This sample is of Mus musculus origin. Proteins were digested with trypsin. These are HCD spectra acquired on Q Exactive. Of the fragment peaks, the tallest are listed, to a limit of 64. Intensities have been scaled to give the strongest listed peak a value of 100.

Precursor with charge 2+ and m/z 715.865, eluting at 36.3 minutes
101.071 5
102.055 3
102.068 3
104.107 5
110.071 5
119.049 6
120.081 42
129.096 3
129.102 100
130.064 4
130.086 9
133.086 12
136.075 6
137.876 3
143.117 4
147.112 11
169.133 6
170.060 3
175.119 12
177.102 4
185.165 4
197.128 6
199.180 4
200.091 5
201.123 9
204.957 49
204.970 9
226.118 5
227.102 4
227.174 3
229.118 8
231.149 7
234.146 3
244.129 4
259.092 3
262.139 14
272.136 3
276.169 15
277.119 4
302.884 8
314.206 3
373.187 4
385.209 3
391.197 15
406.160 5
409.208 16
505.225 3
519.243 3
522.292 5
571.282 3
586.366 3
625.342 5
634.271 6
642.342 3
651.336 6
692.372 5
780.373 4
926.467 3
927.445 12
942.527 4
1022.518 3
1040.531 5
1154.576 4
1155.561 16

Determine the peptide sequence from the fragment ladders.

At charge 2+, a precursor m/z of 715.865 gives a neutral mass of 1429.715 Da.

y ladder as read from the C-terminus, with water plus a proton (19.018) as the base:
y1 147.112: +128.094 = K
y2 262.139: +115.027 = D
y3 409.208: +147.069 = F
y4 522.292: +113.084 = L/I
y5 651.336: +129.044 = E
y6 780.373: +129.037 = possibly E
y7 927.445: +147.072 = F
y8 1040.531: +113.086 = L/I
y9 1155.561: +115.030 = D
Taking the last y ion from MH+ leaves 275.16 = perhaps F + K (order unknown)

The b ladder begins at 1.007 (a proton) and is read from the N-terminus:
b2 276.169: +275.162 = perhaps F + K (order unknown)
b3 391.197: +115.028 = D
b ion 1022.518: +631.321 = a gap of unknown composition
Delta (MH+ - H2O - last b): 390.19 = a gap of unknown composition

Result: <275.162>DLF<129.037>ELFDK, incomplete where a mass is shown. Any L could be I.

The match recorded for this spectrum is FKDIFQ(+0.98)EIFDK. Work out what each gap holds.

FK accounts for the 275.162 gap (calc. 275.163).
Q(+0.98) accounts for the 129.037 gap (calc. 129.043).
Calculated mass 1429.713 Da; observed 1429.715 Da.

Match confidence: secure, 99%
Labelled peaks:
147.11,y1
262.14,y2
409.21,y3
522.29,y4
651.34,y5
780.37,y6
927.45,y7
1040.53,y8
1155.56,y9
276.17,b2
391.20,b3
1022.52,b8
129.10,y1-H2O
130.09,y1-NH3
244.13,y2-H2O
373.19,b3-H2O
406.16,int(FQ(+0.98)E)
519.24,int(IFQ(+0.98)E)
102.06,Imm-E
120.08,Imm-F